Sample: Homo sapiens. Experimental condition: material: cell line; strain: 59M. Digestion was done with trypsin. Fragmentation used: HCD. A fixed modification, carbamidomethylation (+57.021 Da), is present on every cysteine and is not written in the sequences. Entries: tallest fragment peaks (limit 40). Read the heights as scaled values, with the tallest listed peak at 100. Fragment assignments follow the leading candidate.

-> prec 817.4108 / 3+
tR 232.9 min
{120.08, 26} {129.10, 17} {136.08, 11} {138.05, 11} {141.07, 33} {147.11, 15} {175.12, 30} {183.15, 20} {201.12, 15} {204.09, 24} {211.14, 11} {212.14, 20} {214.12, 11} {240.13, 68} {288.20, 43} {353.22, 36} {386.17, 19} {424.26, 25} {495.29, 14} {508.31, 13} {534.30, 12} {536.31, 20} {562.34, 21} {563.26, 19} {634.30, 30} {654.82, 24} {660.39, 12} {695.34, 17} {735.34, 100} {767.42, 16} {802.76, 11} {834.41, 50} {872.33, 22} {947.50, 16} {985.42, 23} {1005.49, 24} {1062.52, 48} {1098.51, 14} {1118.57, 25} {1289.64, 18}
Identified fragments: {"y1": 175.12, "y2": 288.20, "y4": 563.26, "y5": 634.30, "y6": 735.34, "y7": 834.41, "y8": 947.50, "y9": 1062.52, "b1": 141.07, "b2": 240.13, "b3": 353.22, "b4": 424.26, "b5": 495.29, "b10": 1005.49, "b11": 1118.57, "b14": 1289.64, "a2": 212.14, "int VT": 201.12, "int GGV": 214.12}
Proposed sequence: [Carbamyl]-PVIAAVHGGCIGGGVDLVTACDIR
P(correct): 99%
Modifications: carbamylation on the N-terminus
Formula: C103H172N32O33S2
Intensity explained: 63%
Cleavages seen: 16 of 23
Protein's organism: Homo sapiens
Stretches of unproven order: V6-C10, C21-D22